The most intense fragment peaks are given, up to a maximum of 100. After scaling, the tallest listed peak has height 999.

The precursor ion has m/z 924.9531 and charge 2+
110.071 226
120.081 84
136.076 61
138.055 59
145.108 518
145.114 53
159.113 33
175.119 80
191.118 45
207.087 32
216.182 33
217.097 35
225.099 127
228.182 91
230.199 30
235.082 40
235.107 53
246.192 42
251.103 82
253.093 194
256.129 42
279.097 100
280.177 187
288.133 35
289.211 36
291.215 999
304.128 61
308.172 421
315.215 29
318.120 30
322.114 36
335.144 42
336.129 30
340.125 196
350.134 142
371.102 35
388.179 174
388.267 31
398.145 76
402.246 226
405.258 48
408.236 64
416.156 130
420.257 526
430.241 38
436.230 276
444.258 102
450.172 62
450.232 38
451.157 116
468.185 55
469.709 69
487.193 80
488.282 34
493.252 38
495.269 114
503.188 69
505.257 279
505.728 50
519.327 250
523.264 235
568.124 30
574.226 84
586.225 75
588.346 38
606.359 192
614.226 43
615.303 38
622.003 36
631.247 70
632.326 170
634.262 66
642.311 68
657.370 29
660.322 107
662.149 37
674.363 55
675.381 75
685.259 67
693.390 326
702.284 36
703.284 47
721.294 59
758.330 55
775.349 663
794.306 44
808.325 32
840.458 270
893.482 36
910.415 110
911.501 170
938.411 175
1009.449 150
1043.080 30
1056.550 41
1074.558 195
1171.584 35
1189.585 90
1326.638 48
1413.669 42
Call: (+144.10)-YQSHDYAFSSVEK(+144.10) - near certain, 99%
Modifications: an iTRAQ 4-plex tag on the N-terminus and an iTRAQ 4-plex tag on K13 | Chemical formula: C78[13C]6H121N19[15N]2O26 | Mass error: -0.9 ppm | Bonds covered: 12 of 12 | Source protein: Prenylcysteine oxidase 1 (Pcyox1, Q9CQF9) | Location: 169-181 | Residues the ladder does not order: none
Fragment annotation: 291.215 -> y1; 420.257 -> y2; 519.327 -> y3; 606.359 -> y4; 693.390 -> y5; 840.458 -> y6; 911.501 -> y7; 1074.558 -> y8; 1189.585 -> y9; 1326.638 -> y10; 1413.669 -> y11; 308.172 -> b1; 436.230 -> b2; 523.264 -> b3; 660.322 -> b4; 775.349 -> b5; 938.411 -> b6; 469.709 -> b6 2+; 1009.449 -> b7; 402.246 -> y2-H2O; 588.346 -> y4-H2O; 675.381 -> y5-H2O; 893.482 -> y7-H2O; 1056.550 -> y8-H2O; 1171.584 -> y9-H2O; 505.257 -> b3-H2O; 642.311 -> b4-H2O; 280.177 -> a1; 408.236 -> a2; 495.269 -> a3; 632.326 -> a4; 910.415 -> a6; 207.087 -> int(SH-H2O); 225.099 -> int(SH); 235.107 -> int(YA); 251.103 -> int(DY-CO); 253.093 -> int(HD); 279.097 -> int(DY); 322.114 -> int(SHD-H2O); 340.125 -> int(SHD); 350.134 -> int(DYA); 416.156 -> int(HDY); 468.185 -> int(QSHD); 487.193 -> int(HDYA); 503.188 -> int(SHDY); 110.071 -> imm. H; 120.081 -> imm. F; 136.076 -> imm. Y; 145.108 -> tag ion

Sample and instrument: Biological source: Mus musculus. Digestion enzyme: trypsin. Recorded on Q Exactive.